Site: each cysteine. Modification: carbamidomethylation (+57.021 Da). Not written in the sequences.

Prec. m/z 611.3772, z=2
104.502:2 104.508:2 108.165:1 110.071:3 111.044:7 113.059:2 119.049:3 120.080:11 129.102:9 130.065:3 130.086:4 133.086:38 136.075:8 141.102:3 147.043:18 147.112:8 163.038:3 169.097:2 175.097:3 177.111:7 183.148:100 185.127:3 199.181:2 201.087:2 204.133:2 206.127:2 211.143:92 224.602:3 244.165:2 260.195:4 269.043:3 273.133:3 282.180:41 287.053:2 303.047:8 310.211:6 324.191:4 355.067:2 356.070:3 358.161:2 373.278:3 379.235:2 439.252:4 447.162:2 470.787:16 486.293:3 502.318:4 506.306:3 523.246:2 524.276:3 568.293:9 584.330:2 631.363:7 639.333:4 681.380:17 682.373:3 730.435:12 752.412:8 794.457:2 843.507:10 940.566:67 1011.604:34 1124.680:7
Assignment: PLAPIVEELLK
Chance of being right: 99%
Modified residues: none; Molecular formula: C58H100N12O16; Mass error: +1.5 ppm; Matched intensity: 72%; Protein: Major vault protein beta (mvpB, P54659); Location: 427-437; Species: Dictyostelium discoideum; Measured neutral mass: 1220.740 Da; Order not shown by the fragments: none
Assignments:
129.10: y1-H2O
130.09: y1-NH3
141.10: internal-AP-CO
147.11: y1
169.10: internal-AP
183.15: a2
185.13: internal-LA
211.14: b2
260.20: y2
282.18: b3
310.21: internal-PIV
358.16: internal-VEE
373.28: y3
379.24: b4
439.25: internal-PIVE
470.79: y8 2+
502.32: y4
506.31: y9 2+
568.29: internal-PIVEE
631.36: y5
681.38: internal-PIVEEL
730.44: y6
843.51: y7
940.57: y8
1011.60: y9
1124.68: y10

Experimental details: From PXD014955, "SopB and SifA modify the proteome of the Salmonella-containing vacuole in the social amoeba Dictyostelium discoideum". Species in the dataset: Dictyostelium discoideum and Salmonella enterica subsp. enterica serovar Typhimurium str. 14028S. Sample details: fraction: gel slice 7. Proteins were proteolysed with trypsin. MS instrument: Q Exactive | fragmentation: HCD.